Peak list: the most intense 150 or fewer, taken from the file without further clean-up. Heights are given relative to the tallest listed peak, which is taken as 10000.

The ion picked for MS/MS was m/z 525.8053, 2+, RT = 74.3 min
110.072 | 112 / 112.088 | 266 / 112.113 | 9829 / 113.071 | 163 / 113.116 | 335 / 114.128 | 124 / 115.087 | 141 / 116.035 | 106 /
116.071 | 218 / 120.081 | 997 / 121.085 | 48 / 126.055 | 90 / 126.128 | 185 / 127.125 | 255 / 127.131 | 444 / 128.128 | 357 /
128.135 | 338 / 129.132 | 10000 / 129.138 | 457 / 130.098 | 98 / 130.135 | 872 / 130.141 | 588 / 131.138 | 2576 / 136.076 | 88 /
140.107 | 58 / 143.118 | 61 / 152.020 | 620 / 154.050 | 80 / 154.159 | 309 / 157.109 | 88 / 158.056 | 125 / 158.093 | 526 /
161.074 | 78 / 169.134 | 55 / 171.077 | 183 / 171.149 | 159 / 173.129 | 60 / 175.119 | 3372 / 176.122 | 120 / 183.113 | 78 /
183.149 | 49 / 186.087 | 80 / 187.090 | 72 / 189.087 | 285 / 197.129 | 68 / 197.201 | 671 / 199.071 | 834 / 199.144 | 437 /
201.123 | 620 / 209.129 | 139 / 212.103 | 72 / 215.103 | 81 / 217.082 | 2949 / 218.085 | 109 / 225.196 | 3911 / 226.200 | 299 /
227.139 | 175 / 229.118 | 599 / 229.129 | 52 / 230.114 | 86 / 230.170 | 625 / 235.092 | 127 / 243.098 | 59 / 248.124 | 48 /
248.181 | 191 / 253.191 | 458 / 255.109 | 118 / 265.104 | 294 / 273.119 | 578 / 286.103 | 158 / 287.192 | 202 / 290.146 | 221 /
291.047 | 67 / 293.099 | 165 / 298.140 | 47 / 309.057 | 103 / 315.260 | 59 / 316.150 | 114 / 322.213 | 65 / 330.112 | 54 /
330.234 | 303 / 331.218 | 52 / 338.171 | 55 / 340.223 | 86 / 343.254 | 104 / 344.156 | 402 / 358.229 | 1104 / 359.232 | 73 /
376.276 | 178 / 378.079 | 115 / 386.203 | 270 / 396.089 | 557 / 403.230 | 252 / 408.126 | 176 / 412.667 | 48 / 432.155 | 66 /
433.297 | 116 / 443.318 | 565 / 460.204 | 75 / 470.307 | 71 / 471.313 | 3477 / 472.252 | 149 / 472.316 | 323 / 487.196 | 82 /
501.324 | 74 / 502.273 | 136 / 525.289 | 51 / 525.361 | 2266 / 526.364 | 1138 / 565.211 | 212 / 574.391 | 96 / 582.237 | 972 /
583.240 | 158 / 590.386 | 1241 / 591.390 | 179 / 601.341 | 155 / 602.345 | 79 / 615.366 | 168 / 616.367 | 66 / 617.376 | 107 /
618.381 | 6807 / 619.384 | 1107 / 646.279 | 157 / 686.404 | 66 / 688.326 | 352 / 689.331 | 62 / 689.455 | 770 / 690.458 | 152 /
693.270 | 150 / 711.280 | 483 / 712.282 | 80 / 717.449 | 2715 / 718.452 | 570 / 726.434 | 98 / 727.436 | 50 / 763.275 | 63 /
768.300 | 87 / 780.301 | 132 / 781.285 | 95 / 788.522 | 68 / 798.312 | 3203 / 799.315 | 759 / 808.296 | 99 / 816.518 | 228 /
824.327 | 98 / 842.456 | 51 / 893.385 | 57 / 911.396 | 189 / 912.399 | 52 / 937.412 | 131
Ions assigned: y2+ = 235.09, b1+ = 287.19, b2+ = 358.23, b3+ = 471.31, b4+ = 618.38, b5+ = 717.45, b6+ = 816.52, y2-H2O+ = 217.08, y3-H2O+ = 316.15, a2+ = 330.23, a3+ = 443.32, a4+ = 590.39, a5+ = 689.46, a6+ = 788.52, imm. F = 120.08, cleaved tag = 230.17, reporter ion = 126.13, reporter ion = 127.13, reporter ion = 127.13, reporter ion = 128.13, reporter ion = 128.14, reporter ion = 129.13, reporter ion = 129.14, reporter ion = 130.14, reporter ion = 130.14, reporter ion = 131.14, imm. F iso1 = 121.09, y2-H2O+ iso1 = 218.09, b2+ iso1 = 359.23, b3+ iso1 = 472.32, a4+ iso1 = 591.39, b4+ iso1 = 619.38, a5+ iso1 = 690.46, b5+ iso1 = 718.45
Proposed sequence: [TMT6plex]-GALFVVES
Conf.: 98%
Molecular formula: C46[13C]4H80N9[15N]O14
Calculated monoisotopic mass: 1049.5960 Da
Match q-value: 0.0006
From protein: Pentapeptide repeat (Synpcc7942_0415, Q31R72)
Observed mass: 1049.596 Da

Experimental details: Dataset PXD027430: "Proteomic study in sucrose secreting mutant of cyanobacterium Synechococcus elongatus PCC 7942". Origin (species): Synechococcus elongatus PCC 7942 = FACHB-805. The sample: strain: PCC 7942. For digestion, trypsin was used. Instrument: Q Exactive HF.